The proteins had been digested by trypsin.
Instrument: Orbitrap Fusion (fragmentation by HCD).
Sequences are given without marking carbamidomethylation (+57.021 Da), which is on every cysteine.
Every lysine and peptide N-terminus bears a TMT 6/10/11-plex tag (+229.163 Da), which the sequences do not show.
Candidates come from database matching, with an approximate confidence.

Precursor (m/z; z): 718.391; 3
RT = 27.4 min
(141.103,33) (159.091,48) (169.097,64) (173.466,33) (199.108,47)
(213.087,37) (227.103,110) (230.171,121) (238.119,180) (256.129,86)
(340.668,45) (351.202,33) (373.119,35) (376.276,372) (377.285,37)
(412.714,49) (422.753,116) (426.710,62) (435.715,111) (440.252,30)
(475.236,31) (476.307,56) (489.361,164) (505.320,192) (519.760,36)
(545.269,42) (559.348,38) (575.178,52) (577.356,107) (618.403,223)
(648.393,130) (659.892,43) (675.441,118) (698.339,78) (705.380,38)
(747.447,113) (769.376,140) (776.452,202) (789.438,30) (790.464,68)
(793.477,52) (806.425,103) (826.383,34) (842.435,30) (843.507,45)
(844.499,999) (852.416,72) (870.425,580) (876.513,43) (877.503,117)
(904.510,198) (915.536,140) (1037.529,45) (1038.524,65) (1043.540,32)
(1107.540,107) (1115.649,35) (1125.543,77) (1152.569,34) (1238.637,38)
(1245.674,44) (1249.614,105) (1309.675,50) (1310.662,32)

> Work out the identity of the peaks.
* 376.276 = y1 +K
* 505.320 = y2 +E
* 618.403 = y3 +I
* 747.447 = y4 +E
* 844.499 = y5 +P
* 422.753 = y5^2
* 915.536 = y6 +A
* 1115.649 = y8 +SL
* 698.339 = b4
* 769.376 = b5 +A
* 870.425 = b6 +T
* 1038.524 = b8 +PA
* 1125.543 = b9 +S
* 1238.637 = b10 +L
* 1309.675 = b11 +A
* 705.380 = b5-CH4SO
* 806.425 = b6-CH4SO
* 852.416 = b6-H2O
* 1107.540 = b9-H2O
* 1245.674 = b11-CH4SO
* 842.435 = a6
* 141.103 = int PA-CO
* 169.097 = int PA
* 199.108 = int TP
* 227.103 = int PE
* 238.119 = int PAS-H2O
* 256.129 = int PAS
* 440.252 = int PASLA
* 230.171 = tag ion

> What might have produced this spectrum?
- FSSM[Oxidation]ATPASLAPEIEK	99%

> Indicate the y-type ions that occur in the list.
y1, y2, y3, y4, y5, y6 and y8.